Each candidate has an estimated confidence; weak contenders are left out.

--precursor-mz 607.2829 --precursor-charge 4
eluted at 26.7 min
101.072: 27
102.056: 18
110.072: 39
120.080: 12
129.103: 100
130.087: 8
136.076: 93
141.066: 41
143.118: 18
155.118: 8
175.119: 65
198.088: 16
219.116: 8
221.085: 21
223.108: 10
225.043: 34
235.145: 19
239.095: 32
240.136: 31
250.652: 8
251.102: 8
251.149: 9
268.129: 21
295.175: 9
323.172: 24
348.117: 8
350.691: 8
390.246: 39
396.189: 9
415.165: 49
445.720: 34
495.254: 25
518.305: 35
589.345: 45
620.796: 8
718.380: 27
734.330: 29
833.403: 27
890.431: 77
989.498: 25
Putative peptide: [Gln->pyro-Glu]-QGVMVGMGQKDC[Carbamidomethyl]YVGDEAQSKR (0.90)
Formula: C99H160N30O35S3 | Calculated monoisotopic mass: 2425.0825 Da | Precursor error: +8.3 ppm | Matched intensity: 59% | Cleavages seen: 9 of 21 | Protein match: Beta-actin-like protein 2 (ACTBL2, Q562R1) | Order not shown by the fragments: Q1-V3, M4-Y13, S20-K21
Assigned peaks: 175.119 [y1 +R] | 390.246 [y3 +SK] | 518.305 [y4 +Q] | 589.345 [y5 +A] | 295.175 [y5(2+)] | 718.380 [y6 +E] | 240.136 [y6(3+)] | 833.403 [y7 +D] | 890.431 [y8 +G] | 445.720 [y8(2+)] | 989.498 [y9 +V] | 495.254 [y9(2+)] | 268.129 [b3 +[Gln->pyro-Glu]-QGV] | 250.652 [y4-H2O(2+)] | 350.691 [y6-H2O(2+)] | 251.102 [b3-NH3] | 141.066 [a2] | 101.072 [immonium Q] | 102.056 [immonium E] | 136.076 [immonium Y]

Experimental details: Sample organism: Homo sapiens. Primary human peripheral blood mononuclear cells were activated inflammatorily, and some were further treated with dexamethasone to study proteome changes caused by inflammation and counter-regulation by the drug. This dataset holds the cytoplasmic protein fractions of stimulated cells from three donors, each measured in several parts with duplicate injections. The sample: material: peripheral blood mononuclear cells; treatment: inflammatory stimulation; extract: cytoplasmic protein fraction; method: Q Exactive, shotgun LC-MS/MS. Method used for fragmentation: HCD.